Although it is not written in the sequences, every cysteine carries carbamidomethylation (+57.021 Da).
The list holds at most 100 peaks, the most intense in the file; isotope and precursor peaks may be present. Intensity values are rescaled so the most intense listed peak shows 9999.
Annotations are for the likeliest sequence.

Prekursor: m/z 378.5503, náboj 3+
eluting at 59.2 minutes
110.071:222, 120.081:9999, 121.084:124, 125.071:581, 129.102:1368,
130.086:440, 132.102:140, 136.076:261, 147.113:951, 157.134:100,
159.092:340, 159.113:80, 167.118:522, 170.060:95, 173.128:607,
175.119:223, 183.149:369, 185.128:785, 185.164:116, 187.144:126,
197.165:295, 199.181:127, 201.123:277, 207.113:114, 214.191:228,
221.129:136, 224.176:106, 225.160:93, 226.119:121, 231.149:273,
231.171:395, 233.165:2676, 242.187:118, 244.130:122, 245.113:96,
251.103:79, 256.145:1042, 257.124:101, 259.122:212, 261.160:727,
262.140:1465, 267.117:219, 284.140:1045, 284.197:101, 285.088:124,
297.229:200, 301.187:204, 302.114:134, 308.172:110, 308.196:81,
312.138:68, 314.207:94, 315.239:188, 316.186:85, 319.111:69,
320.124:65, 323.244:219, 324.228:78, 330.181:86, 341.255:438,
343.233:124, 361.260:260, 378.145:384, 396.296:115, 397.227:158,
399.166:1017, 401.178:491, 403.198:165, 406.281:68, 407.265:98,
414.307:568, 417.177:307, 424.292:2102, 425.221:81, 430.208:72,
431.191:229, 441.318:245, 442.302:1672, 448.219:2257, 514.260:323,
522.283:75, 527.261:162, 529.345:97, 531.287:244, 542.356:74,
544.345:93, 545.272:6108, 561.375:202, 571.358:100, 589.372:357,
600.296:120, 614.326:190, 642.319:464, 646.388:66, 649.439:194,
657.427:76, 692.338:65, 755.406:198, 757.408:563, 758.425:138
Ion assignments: 120.081 [Imm-F], 121.084 [Imm-F isotope], 129.102 [y1-H2O], 130.086 [y1-NH3], 147.113 [y1], 159.092 [Imm-W], 173.128 [internal VT-CO], 201.123 [internal VT], 214.191 [a2], 224.176 [b2-H2O], 225.160 [b2-NH3], 242.187 [b2], 244.130 [y2-H2O], 245.113 [y2-NH3], 256.145 [internal PW-CO], 262.140 [y2], 284.140 [internal PW], 302.114 [internal WD], 314.207 [internal IVT], 323.244 [b3-H2O], 324.228 [b3-NH3], 341.255 [b3], 399.166 [internal PWD], 414.307 [a4], 424.292 [b4-H2O], 430.208 [y3-H2O], 431.191 [y3-NH3], 442.302 [b4], 448.219 [y3], 527.261 [y4-H2O], 545.272 [y4], 561.375 [a5], 571.358 [b5-H2O], 589.372 [b5], 692.338 [y5]
Interpretation: KIVTFPWDK
Estimated confidence: high, 99%
Molecular formula: C56H84N12O13 | Precursor error: +0.9 ppm | Explained intensity: 68% | Bonds covered: 7 of 8 | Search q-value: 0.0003 | Order not shown by the fragments: K1-I2

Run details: The protease used was trypsin. Mass spectrometer: Orbitrap Exploris 480.